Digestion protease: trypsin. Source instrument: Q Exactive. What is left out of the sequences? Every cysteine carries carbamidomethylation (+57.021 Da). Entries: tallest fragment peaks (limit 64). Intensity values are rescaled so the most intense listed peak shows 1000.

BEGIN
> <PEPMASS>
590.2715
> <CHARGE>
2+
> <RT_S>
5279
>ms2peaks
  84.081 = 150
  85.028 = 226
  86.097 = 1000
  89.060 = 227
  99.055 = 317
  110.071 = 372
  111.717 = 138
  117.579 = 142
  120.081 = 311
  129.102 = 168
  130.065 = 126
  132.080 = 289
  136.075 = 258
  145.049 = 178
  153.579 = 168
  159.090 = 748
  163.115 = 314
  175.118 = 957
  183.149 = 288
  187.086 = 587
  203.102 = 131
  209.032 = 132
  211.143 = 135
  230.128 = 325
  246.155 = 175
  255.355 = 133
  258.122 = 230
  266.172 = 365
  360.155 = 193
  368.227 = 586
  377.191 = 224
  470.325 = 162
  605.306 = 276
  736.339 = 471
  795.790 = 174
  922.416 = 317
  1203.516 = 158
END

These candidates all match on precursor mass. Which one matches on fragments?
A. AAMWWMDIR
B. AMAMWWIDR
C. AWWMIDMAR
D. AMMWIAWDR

AWWMIDMAR, choice C.

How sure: very strong
Labelled peaks:
  86.097 immonium L/I
  159.090 immonium W
  175.118 y_1
  230.128 a_2
  246.155 y_2
  258.122 b_2
  360.155 MID internal
  377.191 y_3
  605.306 y_5
  736.339 y_6
  922.416 y_7